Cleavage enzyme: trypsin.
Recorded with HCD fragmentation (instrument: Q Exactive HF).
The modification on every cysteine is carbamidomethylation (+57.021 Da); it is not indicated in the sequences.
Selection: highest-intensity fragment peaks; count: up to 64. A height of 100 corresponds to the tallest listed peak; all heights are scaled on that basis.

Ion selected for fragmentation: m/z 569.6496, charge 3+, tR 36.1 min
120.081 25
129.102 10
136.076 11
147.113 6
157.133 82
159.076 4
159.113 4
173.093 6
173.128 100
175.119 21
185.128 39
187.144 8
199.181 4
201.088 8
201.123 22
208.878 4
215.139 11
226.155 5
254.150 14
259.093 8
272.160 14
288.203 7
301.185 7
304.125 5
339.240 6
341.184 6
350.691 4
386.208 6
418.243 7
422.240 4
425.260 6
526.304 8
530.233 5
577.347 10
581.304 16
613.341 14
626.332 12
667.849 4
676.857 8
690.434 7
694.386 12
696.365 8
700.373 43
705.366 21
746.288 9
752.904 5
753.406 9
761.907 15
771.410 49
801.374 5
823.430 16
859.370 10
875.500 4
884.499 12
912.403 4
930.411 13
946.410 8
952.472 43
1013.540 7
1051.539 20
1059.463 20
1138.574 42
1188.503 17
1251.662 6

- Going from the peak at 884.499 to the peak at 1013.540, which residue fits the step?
  Taking the difference yields 129.041, in agreement with glutamate (E), residue mass 129.043.

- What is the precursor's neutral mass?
  1705.927 Da, i.e. (m/z − 1.00728) × 3.

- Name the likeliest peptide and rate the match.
  AILGTLSVEEIYKDR
Confidence in the match: 0.99

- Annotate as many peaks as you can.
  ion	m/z
y1 +R	175.12
y3 +KD	418.24
y4 +Y	581.30
y5 +I	694.39
y6 +E	823.43
y7 +E	952.47
y8 +V	1051.54
y9 +S	1138.57
y10 +L	1251.66
y10++	626.33
y11++ +T	676.86
y12++ +G	705.37
y13++ +L	761.91
b2 +AI	185.13
b9	884.50
b10 +E	1013.54
y11-H2O++	667.85
y12-H2O++	696.37
y13-H2O++	752.90
a2	157.13
int. GT	159.08
int. TL-CO	187.14
int. TL	215.14
int. LGT-H2O	254.15
int. EE	259.09
int. LGT	272.16
imm(Y)	136.08
Likely also present: SLESERDELAEELASSTHLR, 4+, precursor 568.78. Ions: b2 201.12, y2 288.20, y3 425.26, y5 613.34, y6 700.37, y7 771.41, b8 946.41